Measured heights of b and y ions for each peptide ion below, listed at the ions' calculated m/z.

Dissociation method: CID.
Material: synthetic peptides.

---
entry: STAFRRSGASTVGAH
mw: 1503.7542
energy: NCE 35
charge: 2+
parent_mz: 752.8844
ions:
  1349.692: 3  # b14
  1316.682: 2  # y13
  1278.655: 1  # b13
  1245.645: 1  # y12
  1221.633: 2  # b12
  1098.576: 1  # y11
  1021.517: 1  # b10
  942.475: 19  # y10
  934.485: 6  # b9
  863.448: 1  # b8
  806.427: 3  # b7
  786.374: 18  # y9
  719.395: 20  # b6
  709.368: 13  # y14 2+
  699.342: 26  # y8
  675.350: 100  # b14 2+
  658.845: 8  # y13 2+
  642.321: 10  # y7
  639.831: 26  # b13 2+
  623.326: 7  # y12 2+
  611.320: 16  # b12 2+
  571.283: 12  # y6
  563.294: 16  # b5
  561.786: 13  # b11 2+
  549.792: 5  # y11 2+
  511.262: 3  # b10 2+
  484.251: 4  # y5
  467.746: 2  # b9 2+
  432.228: 2  # b8 2+
  407.193: 2  # b4
  403.717: 1  # b7 2+
  383.204: 9  # y4
  284.135: 11  # y3
  260.124: 1  # b3
  227.114: 2  # y2

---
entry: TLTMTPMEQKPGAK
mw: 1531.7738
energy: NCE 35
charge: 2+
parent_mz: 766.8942
ions:
  1386.676: 3  # b13
  1318.649: 3  # y12
  1258.617: 2  # b11
  1217.602: 5  # y11
  1161.564: 7  # b10
  1086.561: 20  # y10
  1033.469: 4  # b9
  985.514: 100  # y9
  905.411: 1  # b8
  888.461: 7  # y8
  776.368: 1  # b7
  757.420: 91  # y7
  693.841: 6  # b13 2+
  659.828: 33  # y12 2+
  658.323: 3  # b12 2+
  645.328: 2  # b6
  629.812: 7  # b11 2+
  628.378: 11  # y6
  609.305: 8  # y11 2+
  548.275: 10  # b5
  543.784: 10  # y10 2+
  500.319: 3  # y5
  493.260: 9  # y9 2+
  447.227: 1  # b4
  444.734: 2  # y8 2+
  372.224: 18  # y4
  316.187: 5  # b3
  275.171: 1  # y3
  218.150: 1  # y2

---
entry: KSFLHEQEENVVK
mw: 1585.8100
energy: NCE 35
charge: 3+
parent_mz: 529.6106
ions:
  1341.643: 1  # b11
  1242.575: 1  # b10
  1224.622: 1  # y10
  1128.532: 1  # b9
  1111.538: 1  # y9
  999.489: 1  # b8
  974.479: 4  # y8
  870.447: 1  # b7
  845.436: 5  # y7
  742.388: 2  # b6
  729.865: 100  # y12 2+
  720.859: 15  # b12 2+
  717.378: 7  # y6
  686.349: 15  # y11 2+
  671.325: 16  # b11 2+
  621.791: 4  # b10 2+
  613.346: 22  # b5
  588.335: 4  # y5
  564.770: 1  # b9 2+
  556.273: 6  # y9 2+
  500.248: 3  # b8 2+
  487.743: 3  # y8 2+
  476.287: 3  # b4
  459.293: 5  # y4
  435.727: 3  # b7 2+
  423.222: 1  # y7 2+
  371.698: 4  # b6 2+
  363.203: 5  # b3
  359.193: 1  # y6 2+
  345.250: 1  # y3
  307.176: 2  # b5 2+
  246.181: 3  # y2
  238.647: 1  # b4 2+
  230.150: 1  # y4 2+
  216.134: 1  # b2
  182.105: 1  # b3 2+
  173.128: 1  # y3 2+
  147.113: 1  # y1

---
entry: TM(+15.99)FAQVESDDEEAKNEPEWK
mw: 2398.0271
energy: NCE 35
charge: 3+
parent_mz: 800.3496
ions:
  1804.787: 1  # y15
  1705.719: 1  # y14
  1597.669: 1  # b14
  1576.676: 1  # y13
  1489.644: 1  # y12
  1469.574: 1  # b13
  1398.537: 1  # b12
  1374.617: 1  # y11
  1269.494: 1  # b11
  1259.590: 1  # y10
  1149.497: 1  # y19 2+
  1140.451: 1  # b10
  1130.548: 1  # y9
  1126.968: 1  # b19 2+
  1075.979: 100  # y18 2+
  1033.928: 3  # b18 2+
  1025.424: 2  # b9
  1002.445: 26  # y17 2+
  1001.505: 1  # y8
  969.407: 1  # b17 2+
  966.927: 21  # y16 2+
  930.468: 1  # y7
  910.398: 1  # b8
  902.897: 19  # y15 2+
  853.363: 18  # y14 2+
  823.365: 1  # b7
  802.373: 1  # y6
  788.842: 5  # y13 2+
  694.323: 4  # b6
  688.330: 3  # y5
  687.812: 2  # y11 2+
  630.299: 3  # y10 2+
  595.254: 2  # b5
  559.287: 3  # y4
  501.256: 1  # y8 2+
  467.196: 3  # b4
  462.235: 1  # y3
  396.159: 3  # b3
  333.192: 3  # y2
  280.147: 1  # y4 2+
  249.090: 3  # b2